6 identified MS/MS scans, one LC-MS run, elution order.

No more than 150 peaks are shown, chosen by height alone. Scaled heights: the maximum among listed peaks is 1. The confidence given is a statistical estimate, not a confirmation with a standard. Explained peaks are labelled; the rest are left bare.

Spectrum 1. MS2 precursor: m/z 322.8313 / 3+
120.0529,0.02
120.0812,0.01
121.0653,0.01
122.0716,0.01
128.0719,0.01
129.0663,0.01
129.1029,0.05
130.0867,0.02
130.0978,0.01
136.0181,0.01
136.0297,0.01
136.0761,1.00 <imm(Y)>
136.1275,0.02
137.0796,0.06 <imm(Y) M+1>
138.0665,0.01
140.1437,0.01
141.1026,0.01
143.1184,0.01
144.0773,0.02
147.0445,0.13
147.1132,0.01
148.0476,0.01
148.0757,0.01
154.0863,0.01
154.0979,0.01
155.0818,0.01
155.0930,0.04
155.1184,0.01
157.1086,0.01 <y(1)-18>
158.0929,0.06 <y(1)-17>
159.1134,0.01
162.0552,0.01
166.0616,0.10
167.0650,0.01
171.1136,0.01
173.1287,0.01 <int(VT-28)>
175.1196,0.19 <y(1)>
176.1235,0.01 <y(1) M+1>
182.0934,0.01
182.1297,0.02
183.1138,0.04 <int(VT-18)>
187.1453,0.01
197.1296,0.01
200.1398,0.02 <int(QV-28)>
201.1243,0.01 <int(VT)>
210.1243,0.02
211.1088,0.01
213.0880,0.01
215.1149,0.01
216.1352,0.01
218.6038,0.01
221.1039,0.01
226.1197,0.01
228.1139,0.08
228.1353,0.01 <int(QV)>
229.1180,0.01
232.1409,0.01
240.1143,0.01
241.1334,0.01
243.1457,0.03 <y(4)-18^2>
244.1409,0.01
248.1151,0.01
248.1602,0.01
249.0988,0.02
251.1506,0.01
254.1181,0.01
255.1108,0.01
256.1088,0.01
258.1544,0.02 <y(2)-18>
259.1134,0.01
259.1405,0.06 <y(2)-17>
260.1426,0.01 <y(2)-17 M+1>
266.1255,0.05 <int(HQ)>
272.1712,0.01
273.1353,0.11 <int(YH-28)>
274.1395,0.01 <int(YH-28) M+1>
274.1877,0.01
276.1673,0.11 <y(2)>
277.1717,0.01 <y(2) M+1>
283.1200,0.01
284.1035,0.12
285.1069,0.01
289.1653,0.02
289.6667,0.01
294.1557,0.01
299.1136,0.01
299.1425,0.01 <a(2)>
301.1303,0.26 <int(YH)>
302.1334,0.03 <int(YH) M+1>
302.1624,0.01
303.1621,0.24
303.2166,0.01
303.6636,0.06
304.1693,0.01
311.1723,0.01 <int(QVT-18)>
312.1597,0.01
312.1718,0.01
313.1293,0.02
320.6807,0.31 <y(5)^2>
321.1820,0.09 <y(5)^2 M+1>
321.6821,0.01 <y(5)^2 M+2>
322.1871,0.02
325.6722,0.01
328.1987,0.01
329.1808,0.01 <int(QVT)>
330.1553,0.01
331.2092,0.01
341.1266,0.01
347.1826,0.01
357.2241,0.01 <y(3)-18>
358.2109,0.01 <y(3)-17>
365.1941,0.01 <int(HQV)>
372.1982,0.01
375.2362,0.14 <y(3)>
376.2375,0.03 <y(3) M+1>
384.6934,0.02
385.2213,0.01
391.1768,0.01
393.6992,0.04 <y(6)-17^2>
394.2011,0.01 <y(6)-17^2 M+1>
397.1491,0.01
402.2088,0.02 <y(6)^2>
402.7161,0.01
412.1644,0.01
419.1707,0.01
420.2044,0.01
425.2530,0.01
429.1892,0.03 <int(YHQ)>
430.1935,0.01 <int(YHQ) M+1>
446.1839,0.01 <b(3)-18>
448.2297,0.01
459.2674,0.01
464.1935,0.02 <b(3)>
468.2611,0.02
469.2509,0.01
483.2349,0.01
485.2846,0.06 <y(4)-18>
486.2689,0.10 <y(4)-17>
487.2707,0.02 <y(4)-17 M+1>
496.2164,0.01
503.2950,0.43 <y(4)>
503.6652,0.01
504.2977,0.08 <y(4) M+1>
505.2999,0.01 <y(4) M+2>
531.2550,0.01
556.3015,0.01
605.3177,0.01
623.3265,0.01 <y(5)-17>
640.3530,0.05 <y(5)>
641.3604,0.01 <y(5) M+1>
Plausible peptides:
1. YYHQVTR, probability 99%
Modifications: none; Chemical formula: C44H63N13O12; Calculated mass: 965.4719 Da; Share of listed intensity explained: 70%; Cleavages seen: 6 of 6; Protein: TAF6-like RNA polymerase II p300/CBP-associated factor-associated factor 65 kDa subunit 6L (TAF6L, Q9Y6J9)

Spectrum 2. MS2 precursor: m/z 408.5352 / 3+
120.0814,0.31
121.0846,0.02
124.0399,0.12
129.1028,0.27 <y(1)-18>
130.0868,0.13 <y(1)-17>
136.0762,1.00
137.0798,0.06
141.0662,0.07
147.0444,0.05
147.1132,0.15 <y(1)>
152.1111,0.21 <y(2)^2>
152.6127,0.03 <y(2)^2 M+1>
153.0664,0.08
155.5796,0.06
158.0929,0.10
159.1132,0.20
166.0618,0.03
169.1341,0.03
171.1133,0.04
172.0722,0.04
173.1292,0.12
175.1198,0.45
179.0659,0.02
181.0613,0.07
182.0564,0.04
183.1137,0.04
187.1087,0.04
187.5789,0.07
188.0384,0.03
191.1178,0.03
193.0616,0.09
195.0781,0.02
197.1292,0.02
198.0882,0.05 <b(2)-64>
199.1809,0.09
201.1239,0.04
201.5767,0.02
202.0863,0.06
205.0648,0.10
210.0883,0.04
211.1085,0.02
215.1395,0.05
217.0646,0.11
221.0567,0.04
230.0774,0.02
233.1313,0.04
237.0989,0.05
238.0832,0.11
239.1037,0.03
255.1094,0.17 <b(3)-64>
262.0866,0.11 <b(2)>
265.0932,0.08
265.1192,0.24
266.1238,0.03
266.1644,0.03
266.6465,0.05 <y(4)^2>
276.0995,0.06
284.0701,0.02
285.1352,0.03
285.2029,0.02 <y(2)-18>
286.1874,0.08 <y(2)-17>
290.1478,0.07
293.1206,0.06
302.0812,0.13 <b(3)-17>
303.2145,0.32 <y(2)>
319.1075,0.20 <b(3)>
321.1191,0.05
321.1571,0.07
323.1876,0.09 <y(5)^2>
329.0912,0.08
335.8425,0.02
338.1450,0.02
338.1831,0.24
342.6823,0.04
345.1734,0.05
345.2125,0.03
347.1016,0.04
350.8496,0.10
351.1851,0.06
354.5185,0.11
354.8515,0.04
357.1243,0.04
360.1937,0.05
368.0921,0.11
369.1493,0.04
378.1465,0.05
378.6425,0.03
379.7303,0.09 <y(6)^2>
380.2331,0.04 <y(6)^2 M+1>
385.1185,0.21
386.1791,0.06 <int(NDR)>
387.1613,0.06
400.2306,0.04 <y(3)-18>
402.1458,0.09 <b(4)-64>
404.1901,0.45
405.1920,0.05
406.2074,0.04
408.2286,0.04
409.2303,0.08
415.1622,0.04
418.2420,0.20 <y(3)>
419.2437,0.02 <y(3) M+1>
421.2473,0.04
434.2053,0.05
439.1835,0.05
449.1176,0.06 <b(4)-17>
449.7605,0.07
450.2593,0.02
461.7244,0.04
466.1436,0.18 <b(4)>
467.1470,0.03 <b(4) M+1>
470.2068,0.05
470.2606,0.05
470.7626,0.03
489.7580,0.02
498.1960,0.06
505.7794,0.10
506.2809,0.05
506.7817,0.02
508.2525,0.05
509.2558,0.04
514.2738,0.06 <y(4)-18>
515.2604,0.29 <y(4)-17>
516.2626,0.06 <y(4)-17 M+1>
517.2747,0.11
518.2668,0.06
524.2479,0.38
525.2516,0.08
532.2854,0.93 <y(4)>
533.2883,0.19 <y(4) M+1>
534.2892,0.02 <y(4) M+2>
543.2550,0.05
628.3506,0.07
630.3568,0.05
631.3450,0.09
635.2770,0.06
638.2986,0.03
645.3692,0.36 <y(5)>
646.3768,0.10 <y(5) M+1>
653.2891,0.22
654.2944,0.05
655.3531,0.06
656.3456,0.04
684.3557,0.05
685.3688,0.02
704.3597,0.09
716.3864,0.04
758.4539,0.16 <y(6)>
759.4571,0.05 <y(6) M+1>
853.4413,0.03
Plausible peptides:
1. M(+15.99)NGM(+15.99)LLNDRK, probability 99%
Modifications: oxidation on M1 and oxidation on M4; Chemical formula: C48H86N16O17S2; Calculated mass: 1222.5798 Da; Share of listed intensity explained: 35%; Cleavages seen: 8 of 9

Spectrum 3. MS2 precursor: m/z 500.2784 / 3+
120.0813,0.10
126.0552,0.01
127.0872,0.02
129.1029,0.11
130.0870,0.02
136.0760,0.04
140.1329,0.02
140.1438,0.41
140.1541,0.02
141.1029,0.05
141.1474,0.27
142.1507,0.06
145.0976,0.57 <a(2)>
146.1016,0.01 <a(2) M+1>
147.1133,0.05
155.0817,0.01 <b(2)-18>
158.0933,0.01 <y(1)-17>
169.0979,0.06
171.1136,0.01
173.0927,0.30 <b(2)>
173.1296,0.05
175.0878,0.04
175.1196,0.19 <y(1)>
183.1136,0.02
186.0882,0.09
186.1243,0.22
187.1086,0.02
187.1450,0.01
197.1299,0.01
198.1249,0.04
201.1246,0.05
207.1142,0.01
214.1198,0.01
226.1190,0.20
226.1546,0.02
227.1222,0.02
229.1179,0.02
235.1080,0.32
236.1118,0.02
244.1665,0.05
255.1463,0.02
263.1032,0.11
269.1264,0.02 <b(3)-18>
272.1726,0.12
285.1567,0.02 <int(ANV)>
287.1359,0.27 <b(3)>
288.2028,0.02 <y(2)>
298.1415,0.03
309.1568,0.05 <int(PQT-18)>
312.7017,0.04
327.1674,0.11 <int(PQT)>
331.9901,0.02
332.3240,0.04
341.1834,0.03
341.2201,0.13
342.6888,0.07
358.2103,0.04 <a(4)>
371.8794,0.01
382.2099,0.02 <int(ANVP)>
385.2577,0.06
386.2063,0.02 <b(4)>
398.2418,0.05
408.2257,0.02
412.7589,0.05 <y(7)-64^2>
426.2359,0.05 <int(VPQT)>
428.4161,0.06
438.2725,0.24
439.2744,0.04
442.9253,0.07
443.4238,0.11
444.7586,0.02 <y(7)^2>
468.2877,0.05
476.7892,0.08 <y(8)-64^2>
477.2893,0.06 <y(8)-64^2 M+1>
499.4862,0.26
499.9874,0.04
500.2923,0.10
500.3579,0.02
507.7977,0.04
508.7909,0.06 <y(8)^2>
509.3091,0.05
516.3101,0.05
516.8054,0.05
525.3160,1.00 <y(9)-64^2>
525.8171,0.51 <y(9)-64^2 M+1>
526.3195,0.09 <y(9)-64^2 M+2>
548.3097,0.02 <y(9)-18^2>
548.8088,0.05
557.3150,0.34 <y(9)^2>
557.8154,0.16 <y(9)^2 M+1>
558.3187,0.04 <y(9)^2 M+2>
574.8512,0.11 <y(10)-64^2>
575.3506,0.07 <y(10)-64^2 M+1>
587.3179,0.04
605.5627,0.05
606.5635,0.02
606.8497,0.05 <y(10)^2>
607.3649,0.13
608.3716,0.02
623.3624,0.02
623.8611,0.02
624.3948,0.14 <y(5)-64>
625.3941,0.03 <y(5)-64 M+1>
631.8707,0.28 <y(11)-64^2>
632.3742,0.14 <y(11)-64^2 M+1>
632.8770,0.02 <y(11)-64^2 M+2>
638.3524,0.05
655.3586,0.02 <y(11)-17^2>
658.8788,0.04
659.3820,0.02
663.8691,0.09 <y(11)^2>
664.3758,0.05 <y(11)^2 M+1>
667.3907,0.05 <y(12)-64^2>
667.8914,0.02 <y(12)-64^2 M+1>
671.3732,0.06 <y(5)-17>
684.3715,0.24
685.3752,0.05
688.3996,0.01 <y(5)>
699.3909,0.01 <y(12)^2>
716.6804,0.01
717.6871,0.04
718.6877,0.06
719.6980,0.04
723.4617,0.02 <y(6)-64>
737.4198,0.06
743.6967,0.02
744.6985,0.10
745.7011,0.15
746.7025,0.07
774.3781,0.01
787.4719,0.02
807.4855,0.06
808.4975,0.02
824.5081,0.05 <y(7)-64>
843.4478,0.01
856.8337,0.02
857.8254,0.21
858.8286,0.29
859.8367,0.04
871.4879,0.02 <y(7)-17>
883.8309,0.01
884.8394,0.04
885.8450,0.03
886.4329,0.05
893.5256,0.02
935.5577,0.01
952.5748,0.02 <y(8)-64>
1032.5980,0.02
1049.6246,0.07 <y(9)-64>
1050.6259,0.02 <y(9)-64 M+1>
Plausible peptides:
1. TANVPQTVPM(+15.99)RLR, probability 99%
Modifications: oxidation on M10; Chemical formula: C63H111N21O19S; Calculated mass: 1497.8086 Da; Share of listed intensity explained: 45%; Cleavages seen: 9 of 12; Protein: Transcriptional coactivator YAP1 (YAP1, P46937)

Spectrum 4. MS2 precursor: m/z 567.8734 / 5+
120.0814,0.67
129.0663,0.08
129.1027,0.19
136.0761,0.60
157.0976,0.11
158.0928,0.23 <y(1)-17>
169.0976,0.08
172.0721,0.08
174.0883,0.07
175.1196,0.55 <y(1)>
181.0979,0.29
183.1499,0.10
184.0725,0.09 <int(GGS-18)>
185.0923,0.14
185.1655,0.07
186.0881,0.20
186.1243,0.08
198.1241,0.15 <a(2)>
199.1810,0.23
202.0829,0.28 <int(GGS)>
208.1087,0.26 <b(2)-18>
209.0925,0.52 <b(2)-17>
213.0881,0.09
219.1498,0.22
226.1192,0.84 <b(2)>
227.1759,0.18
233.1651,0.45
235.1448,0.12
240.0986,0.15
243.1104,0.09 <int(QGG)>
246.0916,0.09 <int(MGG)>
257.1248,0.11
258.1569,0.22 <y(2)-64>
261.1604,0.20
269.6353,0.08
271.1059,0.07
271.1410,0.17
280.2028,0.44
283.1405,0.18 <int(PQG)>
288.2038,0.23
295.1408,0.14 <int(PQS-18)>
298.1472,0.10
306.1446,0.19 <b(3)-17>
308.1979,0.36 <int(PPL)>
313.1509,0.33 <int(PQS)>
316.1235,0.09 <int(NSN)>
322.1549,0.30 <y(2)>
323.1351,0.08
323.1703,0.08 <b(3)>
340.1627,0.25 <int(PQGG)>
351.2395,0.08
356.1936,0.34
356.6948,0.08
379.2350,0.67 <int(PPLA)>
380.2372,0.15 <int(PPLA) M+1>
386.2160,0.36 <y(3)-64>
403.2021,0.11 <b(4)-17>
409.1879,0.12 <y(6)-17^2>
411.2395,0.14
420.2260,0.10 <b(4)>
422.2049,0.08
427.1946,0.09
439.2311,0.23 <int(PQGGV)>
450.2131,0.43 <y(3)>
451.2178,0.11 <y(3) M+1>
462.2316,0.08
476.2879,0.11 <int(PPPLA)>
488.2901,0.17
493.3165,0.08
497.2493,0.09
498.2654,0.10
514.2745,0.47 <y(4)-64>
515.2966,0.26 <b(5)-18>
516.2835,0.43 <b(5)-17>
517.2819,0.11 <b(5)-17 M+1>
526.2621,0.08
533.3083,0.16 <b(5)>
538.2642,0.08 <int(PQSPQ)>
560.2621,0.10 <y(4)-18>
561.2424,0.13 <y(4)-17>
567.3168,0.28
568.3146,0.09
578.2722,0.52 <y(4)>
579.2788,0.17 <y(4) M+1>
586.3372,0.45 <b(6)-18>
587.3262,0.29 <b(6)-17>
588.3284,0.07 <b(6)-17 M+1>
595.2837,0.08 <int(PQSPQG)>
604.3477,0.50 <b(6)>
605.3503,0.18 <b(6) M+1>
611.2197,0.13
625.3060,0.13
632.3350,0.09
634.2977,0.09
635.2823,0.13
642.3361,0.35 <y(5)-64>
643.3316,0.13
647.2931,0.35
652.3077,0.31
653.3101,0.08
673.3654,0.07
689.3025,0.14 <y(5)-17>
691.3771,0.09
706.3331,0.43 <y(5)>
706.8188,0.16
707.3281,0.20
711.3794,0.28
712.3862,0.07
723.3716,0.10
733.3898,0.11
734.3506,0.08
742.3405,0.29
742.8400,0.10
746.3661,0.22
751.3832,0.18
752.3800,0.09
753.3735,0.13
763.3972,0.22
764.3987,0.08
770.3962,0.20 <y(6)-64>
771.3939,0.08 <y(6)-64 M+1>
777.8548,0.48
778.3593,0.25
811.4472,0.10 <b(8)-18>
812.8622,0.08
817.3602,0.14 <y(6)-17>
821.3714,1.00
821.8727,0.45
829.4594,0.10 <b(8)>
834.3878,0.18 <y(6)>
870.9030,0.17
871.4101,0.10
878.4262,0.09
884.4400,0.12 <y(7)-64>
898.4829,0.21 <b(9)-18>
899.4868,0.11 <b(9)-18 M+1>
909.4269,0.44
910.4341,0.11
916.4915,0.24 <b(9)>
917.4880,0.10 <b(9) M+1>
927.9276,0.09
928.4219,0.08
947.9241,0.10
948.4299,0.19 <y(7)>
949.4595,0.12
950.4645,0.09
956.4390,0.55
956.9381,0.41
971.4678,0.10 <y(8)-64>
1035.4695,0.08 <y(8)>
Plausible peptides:
1. QPPPLAPQSPQGGVMGGSNSNQQQQM(+15.99)R, probability 99%
Modifications: oxidation on M26; Chemical formula: C115H187N39O41S2; Calculated mass: 2834.3188 Da; Share of listed intensity explained: 48%; Cleavages seen: 15 of 26; Protein: Transcriptional coactivator YAP1 (YAP1, P46937)

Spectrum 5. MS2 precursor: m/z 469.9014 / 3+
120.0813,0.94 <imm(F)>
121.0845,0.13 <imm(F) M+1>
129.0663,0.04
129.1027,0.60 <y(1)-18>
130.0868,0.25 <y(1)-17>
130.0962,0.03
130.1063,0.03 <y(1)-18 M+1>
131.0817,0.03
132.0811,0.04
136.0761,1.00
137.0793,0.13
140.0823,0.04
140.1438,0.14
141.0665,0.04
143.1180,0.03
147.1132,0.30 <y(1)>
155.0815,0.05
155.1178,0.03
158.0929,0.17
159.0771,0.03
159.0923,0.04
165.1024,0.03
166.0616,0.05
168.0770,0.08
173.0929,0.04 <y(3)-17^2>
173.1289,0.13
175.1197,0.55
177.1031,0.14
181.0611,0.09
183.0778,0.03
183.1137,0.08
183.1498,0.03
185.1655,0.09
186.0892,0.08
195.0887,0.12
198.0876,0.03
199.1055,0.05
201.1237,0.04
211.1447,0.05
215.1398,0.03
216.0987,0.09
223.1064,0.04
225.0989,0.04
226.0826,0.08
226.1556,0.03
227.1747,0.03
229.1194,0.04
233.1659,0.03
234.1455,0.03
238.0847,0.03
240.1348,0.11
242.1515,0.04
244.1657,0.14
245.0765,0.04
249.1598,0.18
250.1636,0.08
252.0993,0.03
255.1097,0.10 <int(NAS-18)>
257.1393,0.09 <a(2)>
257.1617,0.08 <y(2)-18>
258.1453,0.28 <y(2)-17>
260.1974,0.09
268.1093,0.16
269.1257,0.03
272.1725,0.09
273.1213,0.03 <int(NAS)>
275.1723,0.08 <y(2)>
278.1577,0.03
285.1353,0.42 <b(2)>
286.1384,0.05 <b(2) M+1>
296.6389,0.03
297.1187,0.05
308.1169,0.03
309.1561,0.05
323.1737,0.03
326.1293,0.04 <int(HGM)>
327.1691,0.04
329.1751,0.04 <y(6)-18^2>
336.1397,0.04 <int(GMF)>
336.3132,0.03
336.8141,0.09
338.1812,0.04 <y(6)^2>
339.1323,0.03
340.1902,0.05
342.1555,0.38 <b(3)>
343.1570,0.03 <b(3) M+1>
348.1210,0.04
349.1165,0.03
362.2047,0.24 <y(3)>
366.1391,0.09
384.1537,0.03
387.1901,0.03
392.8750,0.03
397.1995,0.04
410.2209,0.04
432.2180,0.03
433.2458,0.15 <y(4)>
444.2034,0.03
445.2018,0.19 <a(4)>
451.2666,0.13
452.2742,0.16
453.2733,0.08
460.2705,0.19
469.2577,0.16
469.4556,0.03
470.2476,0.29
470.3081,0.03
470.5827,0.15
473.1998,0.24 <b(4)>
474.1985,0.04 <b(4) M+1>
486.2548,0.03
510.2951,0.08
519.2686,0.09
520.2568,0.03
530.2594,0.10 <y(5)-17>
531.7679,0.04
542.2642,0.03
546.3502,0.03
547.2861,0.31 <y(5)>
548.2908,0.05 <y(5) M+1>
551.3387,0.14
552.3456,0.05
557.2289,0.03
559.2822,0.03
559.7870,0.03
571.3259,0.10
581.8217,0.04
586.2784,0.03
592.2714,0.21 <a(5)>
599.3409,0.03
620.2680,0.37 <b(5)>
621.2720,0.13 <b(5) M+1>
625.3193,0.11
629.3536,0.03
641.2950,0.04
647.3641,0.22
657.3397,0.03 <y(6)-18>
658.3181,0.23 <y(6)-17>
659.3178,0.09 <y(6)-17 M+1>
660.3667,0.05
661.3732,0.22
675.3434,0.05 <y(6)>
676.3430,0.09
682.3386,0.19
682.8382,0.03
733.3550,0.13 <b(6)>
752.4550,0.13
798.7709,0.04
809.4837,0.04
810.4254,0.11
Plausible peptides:
1. FHGMFLQNASQK, probability 99%
Modifications: none; Chemical formula: C63H94N18O17S; Calculated mass: 1406.6765 Da; Share of listed intensity explained: 42%; Cleavages seen: 10 of 11; Protein: TAF5-like RNA polymerase II p300/CBP-associated factor-associated factor 65 kDa subunit 5L (TAF5L, O75529)
Another precursor seems to contribute: KLDELYGTWRK [z=3] - b(4) 486.2548, b(5) 599.3409, y(5) 647.3641, y(6) 810.4254

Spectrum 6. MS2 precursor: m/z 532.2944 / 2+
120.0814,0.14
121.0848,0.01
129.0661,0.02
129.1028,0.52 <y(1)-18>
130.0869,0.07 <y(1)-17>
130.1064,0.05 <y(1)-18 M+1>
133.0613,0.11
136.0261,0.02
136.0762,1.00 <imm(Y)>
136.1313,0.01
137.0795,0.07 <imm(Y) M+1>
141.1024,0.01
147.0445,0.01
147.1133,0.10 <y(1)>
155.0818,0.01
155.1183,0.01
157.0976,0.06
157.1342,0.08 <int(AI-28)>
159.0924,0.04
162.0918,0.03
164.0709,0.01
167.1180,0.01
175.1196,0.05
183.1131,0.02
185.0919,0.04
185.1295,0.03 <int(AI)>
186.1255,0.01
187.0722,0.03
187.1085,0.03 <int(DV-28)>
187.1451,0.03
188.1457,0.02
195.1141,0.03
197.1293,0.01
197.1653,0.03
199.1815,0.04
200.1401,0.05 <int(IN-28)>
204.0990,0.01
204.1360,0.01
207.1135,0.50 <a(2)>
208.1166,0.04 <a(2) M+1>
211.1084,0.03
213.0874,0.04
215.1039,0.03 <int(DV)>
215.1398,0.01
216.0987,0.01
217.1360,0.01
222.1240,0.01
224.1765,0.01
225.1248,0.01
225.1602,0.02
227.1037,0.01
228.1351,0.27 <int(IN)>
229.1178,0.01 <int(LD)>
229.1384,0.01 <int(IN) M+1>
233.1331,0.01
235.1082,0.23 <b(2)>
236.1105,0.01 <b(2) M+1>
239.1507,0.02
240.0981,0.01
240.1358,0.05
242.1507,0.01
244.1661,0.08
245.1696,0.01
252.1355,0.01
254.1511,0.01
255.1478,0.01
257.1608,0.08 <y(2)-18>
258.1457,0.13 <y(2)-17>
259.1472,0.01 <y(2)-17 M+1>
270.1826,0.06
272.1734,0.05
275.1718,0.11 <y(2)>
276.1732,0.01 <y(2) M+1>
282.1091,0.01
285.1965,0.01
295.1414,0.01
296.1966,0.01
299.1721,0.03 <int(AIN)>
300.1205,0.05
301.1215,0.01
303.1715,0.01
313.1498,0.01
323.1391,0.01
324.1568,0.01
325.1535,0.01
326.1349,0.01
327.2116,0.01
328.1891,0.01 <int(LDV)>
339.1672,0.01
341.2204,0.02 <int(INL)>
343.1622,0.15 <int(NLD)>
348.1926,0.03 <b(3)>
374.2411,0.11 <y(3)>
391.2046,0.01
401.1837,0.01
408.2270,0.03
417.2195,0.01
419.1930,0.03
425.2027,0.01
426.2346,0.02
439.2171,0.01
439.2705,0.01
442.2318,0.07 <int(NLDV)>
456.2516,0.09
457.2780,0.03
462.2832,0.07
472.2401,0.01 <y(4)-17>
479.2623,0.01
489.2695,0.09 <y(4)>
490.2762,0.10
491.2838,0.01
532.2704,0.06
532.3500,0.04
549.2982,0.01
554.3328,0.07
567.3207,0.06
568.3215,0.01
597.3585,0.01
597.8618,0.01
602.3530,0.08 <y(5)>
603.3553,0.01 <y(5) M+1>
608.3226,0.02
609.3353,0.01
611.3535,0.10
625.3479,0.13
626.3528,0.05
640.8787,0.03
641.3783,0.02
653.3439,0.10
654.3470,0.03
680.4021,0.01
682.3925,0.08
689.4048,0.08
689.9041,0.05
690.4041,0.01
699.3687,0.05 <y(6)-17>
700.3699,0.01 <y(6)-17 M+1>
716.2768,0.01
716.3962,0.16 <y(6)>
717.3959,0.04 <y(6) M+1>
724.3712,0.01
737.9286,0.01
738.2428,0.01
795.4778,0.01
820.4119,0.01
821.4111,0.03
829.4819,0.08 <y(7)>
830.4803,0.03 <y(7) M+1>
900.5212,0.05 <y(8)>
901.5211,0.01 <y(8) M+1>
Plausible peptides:
1. YAINLDVQK, probability 99%
Modifications: none; Chemical formula: C48H78N12O15; Calculated mass: 1062.5710 Da; Share of listed intensity explained: 59%; Cleavages seen: 8 of 8; Protein: Serine protease FAM111B (FAM111B, Q6SJ93)

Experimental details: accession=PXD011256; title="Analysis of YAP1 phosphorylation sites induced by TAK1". This one is from Homo sapiens. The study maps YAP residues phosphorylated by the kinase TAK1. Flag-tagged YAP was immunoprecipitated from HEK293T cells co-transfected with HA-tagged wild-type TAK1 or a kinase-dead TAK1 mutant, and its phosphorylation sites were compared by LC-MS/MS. Experimental condition: strain: HEK293T; material: cells; genotype: Flag-YAP with HA-TAK1 overexpression; extract: anti-Flag immunoprecipitate (YAP). The digesting enzyme was trypsin. Acquired on LTQ Orbitrap Elite with HCD.